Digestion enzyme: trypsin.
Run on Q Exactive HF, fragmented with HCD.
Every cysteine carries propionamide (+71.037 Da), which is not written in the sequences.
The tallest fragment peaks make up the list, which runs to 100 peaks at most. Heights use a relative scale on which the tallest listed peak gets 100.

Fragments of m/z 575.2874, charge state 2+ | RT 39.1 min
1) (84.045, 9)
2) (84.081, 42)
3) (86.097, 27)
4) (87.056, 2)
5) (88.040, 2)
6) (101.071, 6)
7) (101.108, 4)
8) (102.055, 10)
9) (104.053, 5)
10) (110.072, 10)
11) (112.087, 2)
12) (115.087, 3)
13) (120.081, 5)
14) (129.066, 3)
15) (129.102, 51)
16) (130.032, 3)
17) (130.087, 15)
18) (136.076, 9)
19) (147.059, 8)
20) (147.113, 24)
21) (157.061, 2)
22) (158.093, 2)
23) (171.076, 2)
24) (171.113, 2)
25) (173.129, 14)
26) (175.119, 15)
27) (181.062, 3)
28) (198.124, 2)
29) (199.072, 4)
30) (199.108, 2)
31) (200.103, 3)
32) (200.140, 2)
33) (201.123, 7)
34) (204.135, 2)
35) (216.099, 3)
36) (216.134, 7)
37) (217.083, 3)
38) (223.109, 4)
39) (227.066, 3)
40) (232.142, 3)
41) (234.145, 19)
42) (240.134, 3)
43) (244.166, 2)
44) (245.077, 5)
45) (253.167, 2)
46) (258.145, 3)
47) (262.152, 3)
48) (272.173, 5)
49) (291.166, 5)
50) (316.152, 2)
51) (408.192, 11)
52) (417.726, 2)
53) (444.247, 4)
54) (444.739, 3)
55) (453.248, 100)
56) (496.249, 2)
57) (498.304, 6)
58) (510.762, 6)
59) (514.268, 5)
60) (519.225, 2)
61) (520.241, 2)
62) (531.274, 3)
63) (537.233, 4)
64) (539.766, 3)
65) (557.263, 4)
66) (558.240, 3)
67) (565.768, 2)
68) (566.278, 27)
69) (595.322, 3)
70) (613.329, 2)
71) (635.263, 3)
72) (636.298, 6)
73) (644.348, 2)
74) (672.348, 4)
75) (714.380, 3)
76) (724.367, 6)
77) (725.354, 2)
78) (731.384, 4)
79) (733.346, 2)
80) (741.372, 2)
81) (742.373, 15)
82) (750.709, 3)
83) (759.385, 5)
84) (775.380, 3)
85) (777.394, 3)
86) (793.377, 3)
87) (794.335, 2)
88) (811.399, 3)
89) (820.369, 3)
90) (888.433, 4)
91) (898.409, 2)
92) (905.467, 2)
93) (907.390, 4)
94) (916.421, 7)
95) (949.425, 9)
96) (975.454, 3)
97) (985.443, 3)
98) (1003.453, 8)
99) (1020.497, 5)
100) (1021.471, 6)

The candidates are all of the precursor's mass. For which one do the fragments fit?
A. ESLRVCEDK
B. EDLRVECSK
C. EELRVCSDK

B, namely EDLRVECSK. Matches (b and y ions) = 7 for A, 13 for B and 5 for C.

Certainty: 0.99
Fragment matches:
453.248 → y7++
129.102 → y1-H2O
84.081 → immonium K-NH3
566.278 → prec-H2O++
86.097 → immonium L/I
147.113 → y1
234.145 → y2
742.373 → b6
130.087 → y1-NH3
408.192 → y3
102.055 → a1
84.045 → immonium E-H2O
1003.453 → b8
916.421 → b7
216.134 → y2-H2O
510.762 → y8++
724.367 → b6-H2O
636.298 → y5
498.304 → internal LRVE
514.268 → b4
245.077 → b2
444.247 → y7-H2O++
101.108 → immonium K
537.233 → y4
444.739 → y7-NH3++
975.454 → a8
595.322 → b5-H2O
217.083 → a2
775.380 → y6-NH3
714.380 → a6
985.443 → b8-H2O
227.066 → b2-H2O
496.249 → b4-H2O
613.329 → b5
898.409 → b7-H2O
112.087 → immonium R-NH3
88.040 → immonium D
519.225 → y4-H2O
725.354 → b6-NH3